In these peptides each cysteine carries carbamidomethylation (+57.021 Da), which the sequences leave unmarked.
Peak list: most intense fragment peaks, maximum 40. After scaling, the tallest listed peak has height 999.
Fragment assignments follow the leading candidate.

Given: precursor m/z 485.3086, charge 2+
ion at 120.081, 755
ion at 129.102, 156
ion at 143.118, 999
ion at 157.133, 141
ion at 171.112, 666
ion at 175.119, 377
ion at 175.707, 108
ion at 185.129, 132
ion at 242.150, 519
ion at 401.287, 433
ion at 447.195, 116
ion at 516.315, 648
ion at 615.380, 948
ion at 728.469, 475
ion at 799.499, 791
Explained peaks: a2 at 143.118 | y5 at 615.380 | y7 at 799.499 | b2 at 171.112 | y4 at 516.315 | b3 at 242.150 | y6 at 728.469 | y3 at 401.287 | y1 at 175.119 | LA-28 internal at 157.133 | LA internal at 185.129
Top candidate: GLALVDIIR (prob. 0.99)
PTMs: none; Chemical formula: C44H80N12O12; Calculated mass: 968.6019 Da; Mass error: +0.8 ppm; Backbone bonds with an ion: 6 of 8; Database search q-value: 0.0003; Neutral mass: 968.603 Da

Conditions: Protease for the digest: trypsin. Data were collected on Q Exactive.